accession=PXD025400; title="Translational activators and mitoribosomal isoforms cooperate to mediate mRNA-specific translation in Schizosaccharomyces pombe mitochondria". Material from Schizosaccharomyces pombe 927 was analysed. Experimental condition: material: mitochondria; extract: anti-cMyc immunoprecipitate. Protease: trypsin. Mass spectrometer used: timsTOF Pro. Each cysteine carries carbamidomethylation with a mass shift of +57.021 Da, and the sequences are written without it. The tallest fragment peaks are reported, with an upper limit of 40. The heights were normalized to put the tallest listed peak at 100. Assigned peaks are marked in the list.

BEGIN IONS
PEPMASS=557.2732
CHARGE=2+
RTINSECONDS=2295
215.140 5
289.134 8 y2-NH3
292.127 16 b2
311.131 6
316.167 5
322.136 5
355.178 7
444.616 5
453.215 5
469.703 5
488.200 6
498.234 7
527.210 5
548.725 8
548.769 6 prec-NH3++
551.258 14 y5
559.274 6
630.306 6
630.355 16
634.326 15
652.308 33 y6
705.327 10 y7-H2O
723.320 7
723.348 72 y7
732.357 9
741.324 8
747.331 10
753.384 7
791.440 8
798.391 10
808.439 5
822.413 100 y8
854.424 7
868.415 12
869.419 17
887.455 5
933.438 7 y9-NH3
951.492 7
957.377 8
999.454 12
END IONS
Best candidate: YQVATSSAMR, probability 90%
Modified residues: none | Error: +3.1 ppm | Cleavages seen: 4 of 9 | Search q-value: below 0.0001 | Protein match: Uncharacterized mitochondrial carrier C4G8.08 (SPAC4G8.08, Q09834) | Observed mass: 1112.532 Da